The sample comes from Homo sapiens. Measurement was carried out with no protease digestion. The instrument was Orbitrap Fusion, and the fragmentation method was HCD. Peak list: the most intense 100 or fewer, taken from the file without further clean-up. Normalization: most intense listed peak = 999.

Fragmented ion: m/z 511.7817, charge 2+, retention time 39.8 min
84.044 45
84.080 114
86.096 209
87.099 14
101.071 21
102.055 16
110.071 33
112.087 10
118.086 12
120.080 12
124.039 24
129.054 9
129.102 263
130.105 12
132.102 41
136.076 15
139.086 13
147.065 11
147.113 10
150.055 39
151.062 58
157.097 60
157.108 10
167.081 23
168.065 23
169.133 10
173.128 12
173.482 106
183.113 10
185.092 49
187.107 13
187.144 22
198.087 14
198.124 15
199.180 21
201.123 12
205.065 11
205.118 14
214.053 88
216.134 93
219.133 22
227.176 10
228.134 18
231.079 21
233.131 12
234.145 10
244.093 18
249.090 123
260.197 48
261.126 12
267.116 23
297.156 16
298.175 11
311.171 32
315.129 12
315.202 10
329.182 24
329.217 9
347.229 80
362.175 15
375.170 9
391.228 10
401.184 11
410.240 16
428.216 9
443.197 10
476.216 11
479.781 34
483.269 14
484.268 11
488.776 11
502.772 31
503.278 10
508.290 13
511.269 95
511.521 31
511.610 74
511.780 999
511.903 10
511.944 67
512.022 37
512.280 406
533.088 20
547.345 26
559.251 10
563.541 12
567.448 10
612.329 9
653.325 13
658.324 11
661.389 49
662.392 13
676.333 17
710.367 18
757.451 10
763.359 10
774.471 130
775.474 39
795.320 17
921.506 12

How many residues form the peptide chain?
Length: 9 residues.

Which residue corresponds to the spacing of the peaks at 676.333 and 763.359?
Here the gap is 87.026, a match for serine (S) with its residue mass of 87.032.

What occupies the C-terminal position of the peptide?
Leucine or isoleucine [L/I].

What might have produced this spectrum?
TM[+15.9949]LNTVSKI, almost certain, 99%

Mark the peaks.
K-NH3 immonium 84.080
L/I immonium 86.096
L/I immonium M+1 87.099
y1 132.102
b2-CH4SO 185.092
b2-H2O 231.079
b2 249.090
y2 260.197
b3-CH4SO 298.175
int(LNT-H2O) 311.171
int(VSK) 315.202
int(LNT) 329.182
y3-H2O 329.217
y3 347.229
b3 362.175
int(M[+15.9949]LN) 375.170
b4 476.216
precursor-CH4SO(2+) 479.781
precursor-H2O(2+) 502.772
precursor-H2O(2+) M+1 503.278
precursor(2+) 511.780
y5 547.345
b5-H2O 559.251
b6-H2O 658.324
y6 661.389
y6 M+1 662.392
b6 676.333
y7-NH3 757.451
b7 763.359
y7 774.471
y7 M+1 775.474
y8 921.506